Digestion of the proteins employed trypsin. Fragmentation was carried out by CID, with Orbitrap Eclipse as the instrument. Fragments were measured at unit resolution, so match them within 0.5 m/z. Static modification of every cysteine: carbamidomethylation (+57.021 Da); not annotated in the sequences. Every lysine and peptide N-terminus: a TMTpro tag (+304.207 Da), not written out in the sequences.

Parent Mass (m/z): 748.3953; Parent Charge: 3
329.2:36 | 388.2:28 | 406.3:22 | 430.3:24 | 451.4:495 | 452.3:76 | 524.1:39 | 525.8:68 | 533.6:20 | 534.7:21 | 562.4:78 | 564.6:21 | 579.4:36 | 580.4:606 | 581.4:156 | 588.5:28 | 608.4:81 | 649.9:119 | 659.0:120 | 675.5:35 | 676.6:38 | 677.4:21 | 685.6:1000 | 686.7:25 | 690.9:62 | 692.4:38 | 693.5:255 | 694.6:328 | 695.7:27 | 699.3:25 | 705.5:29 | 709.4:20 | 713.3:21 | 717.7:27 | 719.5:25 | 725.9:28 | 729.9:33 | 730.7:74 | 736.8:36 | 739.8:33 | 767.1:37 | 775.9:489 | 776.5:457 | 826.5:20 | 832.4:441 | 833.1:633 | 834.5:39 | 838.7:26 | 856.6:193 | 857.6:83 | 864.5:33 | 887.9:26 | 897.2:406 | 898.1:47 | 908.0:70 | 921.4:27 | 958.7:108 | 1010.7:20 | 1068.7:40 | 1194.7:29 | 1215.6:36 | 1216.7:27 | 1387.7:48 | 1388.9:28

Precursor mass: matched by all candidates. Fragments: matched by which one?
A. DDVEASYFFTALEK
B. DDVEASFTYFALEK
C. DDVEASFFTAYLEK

Select C (DDVEASFFTAYLEK).

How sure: very strong
Ions assigned: 685.6 is b10-H2O(2+); 580.4 is y2; 451.4 is y1; 775.9 is b11(2+); 832.4 is b12(2+); 897.2 is b13(2+); 694.6 is b10(2+); 693.5 is y3; 856.6 is y4; 581.4 is y2 isotope; 659.0 is b9(2+); 649.9 is b9-H2O(2+); 857.6 is y4 isotope; 608.4 is b8(2+); 562.4 is y2-H2O; 452.3 is y1 isotope; 525.8 is b7-H2O(2+); 1387.7 is b10; 1068.7 is b7; 834.5 is b5; 676.6 is y3-NH3; 1215.6 is b8; 675.5 is y3-H2O; 705.5 is y9(2+); 588.5 is y7(2+); 1388.9 is b10 isotope; 921.4 is b6; 1216.7 is b8 isotope; 1010.7 is y6-H2O